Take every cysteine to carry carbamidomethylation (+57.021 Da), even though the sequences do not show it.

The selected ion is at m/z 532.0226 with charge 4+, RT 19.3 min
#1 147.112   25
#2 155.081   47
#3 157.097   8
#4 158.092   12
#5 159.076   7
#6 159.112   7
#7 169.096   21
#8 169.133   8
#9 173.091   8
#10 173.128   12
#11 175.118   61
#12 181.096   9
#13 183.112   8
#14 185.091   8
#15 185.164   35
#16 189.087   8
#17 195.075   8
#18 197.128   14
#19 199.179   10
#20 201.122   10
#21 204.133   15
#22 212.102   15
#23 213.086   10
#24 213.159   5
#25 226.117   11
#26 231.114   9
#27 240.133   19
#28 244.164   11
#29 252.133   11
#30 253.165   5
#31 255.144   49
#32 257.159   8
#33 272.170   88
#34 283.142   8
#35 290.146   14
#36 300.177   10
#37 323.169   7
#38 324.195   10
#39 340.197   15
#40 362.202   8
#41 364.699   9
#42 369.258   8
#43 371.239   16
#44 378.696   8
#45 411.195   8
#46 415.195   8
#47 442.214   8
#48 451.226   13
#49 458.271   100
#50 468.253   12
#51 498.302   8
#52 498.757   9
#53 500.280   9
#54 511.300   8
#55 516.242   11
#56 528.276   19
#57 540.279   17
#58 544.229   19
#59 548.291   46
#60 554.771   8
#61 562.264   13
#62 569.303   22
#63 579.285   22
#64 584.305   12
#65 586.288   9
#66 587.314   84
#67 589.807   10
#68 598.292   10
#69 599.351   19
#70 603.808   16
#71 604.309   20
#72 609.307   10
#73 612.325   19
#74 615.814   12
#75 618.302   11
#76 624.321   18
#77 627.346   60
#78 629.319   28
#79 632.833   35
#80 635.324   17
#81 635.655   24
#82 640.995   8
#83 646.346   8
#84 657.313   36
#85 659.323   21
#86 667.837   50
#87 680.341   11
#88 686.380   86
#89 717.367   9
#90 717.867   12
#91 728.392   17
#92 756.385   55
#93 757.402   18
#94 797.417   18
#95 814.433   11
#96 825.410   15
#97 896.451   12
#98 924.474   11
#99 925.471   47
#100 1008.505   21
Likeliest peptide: not identified
Neutral mass: 2124.061 Da

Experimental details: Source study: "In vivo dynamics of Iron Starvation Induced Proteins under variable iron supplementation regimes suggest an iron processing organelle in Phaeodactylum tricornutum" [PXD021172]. Biological source: Phaeodactylum tricornutum. Sample conditions: material: cells. Digestion enzyme: trypsin. Data acquired on Q Exactive Plus.